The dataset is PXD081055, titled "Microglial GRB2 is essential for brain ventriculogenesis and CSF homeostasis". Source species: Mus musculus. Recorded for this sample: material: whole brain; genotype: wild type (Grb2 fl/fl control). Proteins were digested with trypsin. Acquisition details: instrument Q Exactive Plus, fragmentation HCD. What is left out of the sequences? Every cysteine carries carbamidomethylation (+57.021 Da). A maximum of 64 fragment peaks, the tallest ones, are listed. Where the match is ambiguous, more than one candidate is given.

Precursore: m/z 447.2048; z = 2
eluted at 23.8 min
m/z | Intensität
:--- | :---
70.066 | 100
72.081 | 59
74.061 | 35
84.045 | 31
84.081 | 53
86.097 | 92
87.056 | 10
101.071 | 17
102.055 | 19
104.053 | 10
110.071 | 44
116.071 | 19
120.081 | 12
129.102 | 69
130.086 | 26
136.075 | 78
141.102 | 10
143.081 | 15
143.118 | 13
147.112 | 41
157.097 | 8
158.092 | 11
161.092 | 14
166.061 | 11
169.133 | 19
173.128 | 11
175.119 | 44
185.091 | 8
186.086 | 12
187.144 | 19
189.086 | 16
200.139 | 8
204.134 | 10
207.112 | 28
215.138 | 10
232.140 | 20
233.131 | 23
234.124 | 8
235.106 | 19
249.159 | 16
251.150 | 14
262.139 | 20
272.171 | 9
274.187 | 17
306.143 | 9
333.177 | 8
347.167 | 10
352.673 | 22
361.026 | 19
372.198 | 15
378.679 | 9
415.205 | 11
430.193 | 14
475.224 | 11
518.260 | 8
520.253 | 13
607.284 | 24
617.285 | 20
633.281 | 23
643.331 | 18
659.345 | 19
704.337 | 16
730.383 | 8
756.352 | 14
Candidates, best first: {"M(ox)IDDEVR": 0.98}
Chemical formula: C35H60N10O15S; Precursor mass error: -1.1 ppm; Source protein: Mitochondrial inner membrane m-AAA protease component AFG3L2 (Afg3l2, Q8JZQ2); Protein positions: 695-701; Species: Mus musculus
Fragment ions: y1 at 175.119; y2 at 274.187; y4 at 518.260; y5 at 633.281; y1-NH3 at 158.092; a2 at 233.131; parent-CH4SO++ at 415.205; V immonium at 72.081; E-H2O immonium at 84.045; L/I immonium at 86.097; E immonium at 102.055; M immonium at 104.053